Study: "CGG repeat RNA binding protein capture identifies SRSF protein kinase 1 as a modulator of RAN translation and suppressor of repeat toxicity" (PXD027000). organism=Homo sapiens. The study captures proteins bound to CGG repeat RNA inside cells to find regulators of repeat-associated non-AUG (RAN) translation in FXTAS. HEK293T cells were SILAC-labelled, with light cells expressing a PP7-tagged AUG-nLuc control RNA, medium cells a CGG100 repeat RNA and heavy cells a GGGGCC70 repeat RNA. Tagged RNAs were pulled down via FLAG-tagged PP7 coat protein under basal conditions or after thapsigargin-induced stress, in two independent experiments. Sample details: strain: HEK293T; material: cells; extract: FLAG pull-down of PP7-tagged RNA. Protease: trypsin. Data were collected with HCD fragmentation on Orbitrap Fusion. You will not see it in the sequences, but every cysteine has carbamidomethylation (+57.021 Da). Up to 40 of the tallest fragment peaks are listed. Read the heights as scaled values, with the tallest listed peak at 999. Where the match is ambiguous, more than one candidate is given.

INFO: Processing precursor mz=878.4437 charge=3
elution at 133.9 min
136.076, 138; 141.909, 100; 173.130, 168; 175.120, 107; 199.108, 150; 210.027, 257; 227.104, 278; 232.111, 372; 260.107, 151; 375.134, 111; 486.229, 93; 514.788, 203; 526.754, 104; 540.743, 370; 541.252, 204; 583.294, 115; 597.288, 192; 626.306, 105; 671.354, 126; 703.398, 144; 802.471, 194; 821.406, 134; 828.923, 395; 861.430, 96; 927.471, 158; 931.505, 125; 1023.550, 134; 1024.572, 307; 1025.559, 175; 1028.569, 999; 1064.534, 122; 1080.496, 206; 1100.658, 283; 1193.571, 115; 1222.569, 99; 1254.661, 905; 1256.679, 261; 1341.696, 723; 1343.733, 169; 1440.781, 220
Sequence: CVDGK(+8.01)GPTEQLVSPEPEVYEILR(+10.01)
ID confidence: 0.90
Mods: a heavy SILAC label on K5 and a heavy SILAC label on R23; Calculated mass: 2632.3173 Da; Precursor error: -3.1 ppm; Intensity explained: 61%; Cleavages seen: 10 of 22; Protein: Protein phosphatase 1B (PPM1B, O75688); Observed mass: 2632.309 Da
Ion assignments:
| m/z | ion |
|---|---|
| 1028.569 | y_8 |
| 1254.661 | y_10 |
| 1341.696 | y_11 |
| 232.111 | a_2 |
| 540.743 | b_10++ |
| 227.104 | int. PE |
| 1440.781 | y_12 |
| 1080.496 | b_10 |
| 514.788 | y_8++ |
| 802.471 | y_6 |
| 597.288 | b_11++ |
| 260.107 | b_2 |
| 199.108 | int. PT |
| 703.398 | y_5 |
| 136.076 | immonium Y |
| 671.354 | y_11++ |
| 931.505 | y_7 |
| 1193.571 | b_11 |
| 375.134 | b_3 |